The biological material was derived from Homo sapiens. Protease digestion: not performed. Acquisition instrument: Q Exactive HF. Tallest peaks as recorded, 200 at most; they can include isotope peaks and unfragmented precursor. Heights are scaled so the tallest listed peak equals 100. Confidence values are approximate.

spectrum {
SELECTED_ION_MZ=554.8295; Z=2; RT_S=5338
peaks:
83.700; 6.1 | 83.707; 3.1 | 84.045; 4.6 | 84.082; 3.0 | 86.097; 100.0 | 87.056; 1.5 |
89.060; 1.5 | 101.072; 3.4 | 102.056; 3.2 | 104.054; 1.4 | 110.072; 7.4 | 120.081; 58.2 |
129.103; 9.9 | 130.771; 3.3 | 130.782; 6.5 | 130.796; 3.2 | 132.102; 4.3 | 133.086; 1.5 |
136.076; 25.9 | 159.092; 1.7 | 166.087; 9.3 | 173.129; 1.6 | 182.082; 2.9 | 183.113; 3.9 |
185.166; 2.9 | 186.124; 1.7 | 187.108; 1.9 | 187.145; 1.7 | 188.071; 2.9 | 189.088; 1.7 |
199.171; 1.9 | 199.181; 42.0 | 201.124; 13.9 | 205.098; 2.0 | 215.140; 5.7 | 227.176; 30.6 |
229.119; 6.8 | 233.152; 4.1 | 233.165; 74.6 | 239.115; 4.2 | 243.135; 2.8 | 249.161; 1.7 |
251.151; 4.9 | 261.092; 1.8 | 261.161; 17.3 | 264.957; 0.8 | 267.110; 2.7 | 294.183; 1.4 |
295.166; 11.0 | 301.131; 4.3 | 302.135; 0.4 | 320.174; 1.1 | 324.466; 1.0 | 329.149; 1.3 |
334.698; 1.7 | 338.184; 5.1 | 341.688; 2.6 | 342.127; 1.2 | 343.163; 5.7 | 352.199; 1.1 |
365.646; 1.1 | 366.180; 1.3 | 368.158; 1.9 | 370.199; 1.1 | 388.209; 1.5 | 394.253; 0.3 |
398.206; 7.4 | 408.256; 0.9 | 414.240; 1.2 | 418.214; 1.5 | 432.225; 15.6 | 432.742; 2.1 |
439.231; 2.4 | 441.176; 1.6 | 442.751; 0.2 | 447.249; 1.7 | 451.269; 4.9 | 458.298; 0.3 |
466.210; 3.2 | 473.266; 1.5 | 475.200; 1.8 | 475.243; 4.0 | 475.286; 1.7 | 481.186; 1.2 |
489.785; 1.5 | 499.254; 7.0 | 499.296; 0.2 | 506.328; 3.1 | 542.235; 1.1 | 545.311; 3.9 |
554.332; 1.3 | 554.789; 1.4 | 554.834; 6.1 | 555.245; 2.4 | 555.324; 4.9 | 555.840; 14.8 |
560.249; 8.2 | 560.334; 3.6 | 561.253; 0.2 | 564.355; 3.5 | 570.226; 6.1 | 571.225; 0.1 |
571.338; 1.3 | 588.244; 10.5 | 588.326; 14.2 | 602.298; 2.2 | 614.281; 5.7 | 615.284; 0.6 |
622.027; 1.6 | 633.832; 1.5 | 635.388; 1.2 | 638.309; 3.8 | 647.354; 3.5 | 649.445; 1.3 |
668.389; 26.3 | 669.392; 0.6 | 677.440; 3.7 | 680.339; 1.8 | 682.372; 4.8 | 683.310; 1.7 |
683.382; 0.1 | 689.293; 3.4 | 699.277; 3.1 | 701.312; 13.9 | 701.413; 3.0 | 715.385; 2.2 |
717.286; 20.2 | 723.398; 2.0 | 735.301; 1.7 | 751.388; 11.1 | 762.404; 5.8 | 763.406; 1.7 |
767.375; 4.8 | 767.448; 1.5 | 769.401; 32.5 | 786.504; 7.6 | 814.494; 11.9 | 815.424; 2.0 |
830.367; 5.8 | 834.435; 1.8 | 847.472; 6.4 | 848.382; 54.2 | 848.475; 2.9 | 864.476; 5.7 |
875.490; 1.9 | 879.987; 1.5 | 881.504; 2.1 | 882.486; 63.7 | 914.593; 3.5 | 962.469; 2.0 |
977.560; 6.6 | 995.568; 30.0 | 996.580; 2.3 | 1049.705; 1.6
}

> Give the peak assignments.
- y1 +L, 132.102
- y2 +Y, 295.166
- y3 +H, 432.225
- y4 +L, 545.311
- y5 +H, 682.372
- y5++, 341.688
- y6 +S, 769.401
- y7 +L, 882.486
- y8 +L, 995.568
- b2 +IL, 227.176
- b5 +LSH, 564.355
- b6 +L, 677.440
- b7 +H, 814.494
- b8 +Y, 977.560
- y6-H2O, 751.388
- y7-H2O, 864.476
- y7-H2O++, 432.742
- a2, 199.181
- a6, 649.445
- a7, 786.504
- precursor++, 554.834
- int LS-CO, 173.129
- int LS-H2O, 183.113
- int LS, 201.124
- int HL, 251.151
- int HY, 301.131
- int LSH-H2O, 320.174
- int LSH, 338.184
- int HLH, 388.209
- int LLSH, 451.269
- int SHLH, 475.243
- imm(L/I), 86.097
- imm(H), 110.072
- imm(Y), 136.076
- int HY M+1, 302.135
- y5 M+1, 683.382
- y8 M+1, 996.580

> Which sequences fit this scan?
{"ILLSHLHYL": 0.99}
Probably mixed in: FIFSDTHEL (2+), giving b2 261.161, y3 398.206, y4 499.254, y5 614.281, y6 701.312, y7 848.382